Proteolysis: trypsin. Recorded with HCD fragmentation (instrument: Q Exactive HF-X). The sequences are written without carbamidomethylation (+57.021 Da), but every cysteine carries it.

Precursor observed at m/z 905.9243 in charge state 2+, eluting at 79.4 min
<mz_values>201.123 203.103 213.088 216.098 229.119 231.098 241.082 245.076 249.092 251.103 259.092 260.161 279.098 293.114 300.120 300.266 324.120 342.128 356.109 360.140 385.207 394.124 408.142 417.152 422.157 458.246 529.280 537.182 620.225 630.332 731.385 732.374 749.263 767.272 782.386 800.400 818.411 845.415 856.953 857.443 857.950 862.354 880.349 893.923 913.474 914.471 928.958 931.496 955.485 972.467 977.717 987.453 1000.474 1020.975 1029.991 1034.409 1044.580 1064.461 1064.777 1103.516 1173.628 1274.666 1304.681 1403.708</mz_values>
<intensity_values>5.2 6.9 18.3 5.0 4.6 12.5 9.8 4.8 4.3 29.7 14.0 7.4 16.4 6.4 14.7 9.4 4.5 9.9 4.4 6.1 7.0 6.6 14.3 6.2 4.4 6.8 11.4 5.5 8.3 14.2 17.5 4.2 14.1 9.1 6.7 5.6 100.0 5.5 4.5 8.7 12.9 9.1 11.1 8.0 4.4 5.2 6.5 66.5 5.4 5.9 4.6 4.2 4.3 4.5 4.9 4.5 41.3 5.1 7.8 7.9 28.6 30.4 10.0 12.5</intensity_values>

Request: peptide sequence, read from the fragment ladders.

At charge 2+, a precursor m/z of 905.9243 gives a neutral mass of 1809.834 Da.

y ladder as read from the C-terminus, with water plus a proton (19.018) as the base:
y? 458.246: +439.228 = a gap (residues unknown)
y? 529.280: +71.034 = A
y? 630.332: +101.052 = T
y? 731.385: +101.053 = T
y? 818.411: +87.026 = S
y? 931.496: +113.085 = L/I
y? 1044.580: +113.084 = L/I
y? 1173.628: +129.048 = E
y? 1274.666: +101.038 = T
y? 1403.708: +129.042 = E
Delta (MH+ - last y): 407.13 = a gap (residues unknown)

From a start of one proton (1.007), the b ions read from the N-terminal end:
b2 279.098: +278.091 = a gap that could be D + Y, or F + M, or M + M(+15.99)
b3 408.142: +129.044 = E
b4 537.182: +129.040 = E
b6 767.272: +230.090 = a gap that could be E + T, or M + V
b7 880.349: +113.077 = L/I

Sequence with mass gaps: [gap 278.091]EETELLSTTA[gap 439.228]. L stands for leucine or isoleucine, which have the same mass.

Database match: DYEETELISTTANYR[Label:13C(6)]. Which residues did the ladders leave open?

DY accounts for the 278.091 gap (calc. 278.090).
NYR[Label:13C(6)] accounts for the 439.228 gap (calc. 439.227).
Total: 1809.836 Da calculated, 1809.834 Da from the precursor.

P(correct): 0.99
Assignments: 201.123 (int. IS), 203.103 (int. TT), 213.088 (int. ET-H2O), 231.098 (int. ET), 241.082 (int. EE-H2O), 251.103 (a2+), 259.092 (int. EE), 279.098 (b2+), 293.114 (int. YE), 342.128 (int. EET-H2O), 360.140 (int. EET), 408.142 (b3+), 422.157 (int. YEE), 458.246 (y3+), 529.280 (y4+), 537.182 (b4+), 620.225 (b5-H2O+), 630.332 (y5+), 731.385 (y6+), 749.263 (b6-H2O+), 767.272 (b6+), 800.400 (y7-H2O+), 818.411 (y7+), 862.354 (b7-H2O+), 880.349 (b7+), 913.474 (y8-H2O+), 914.471 (y8-NH3+), 931.496 (y8+), 1044.580 (y9+), 1173.628 (y10+), 1274.666 (y11+), 1403.708 (y12+)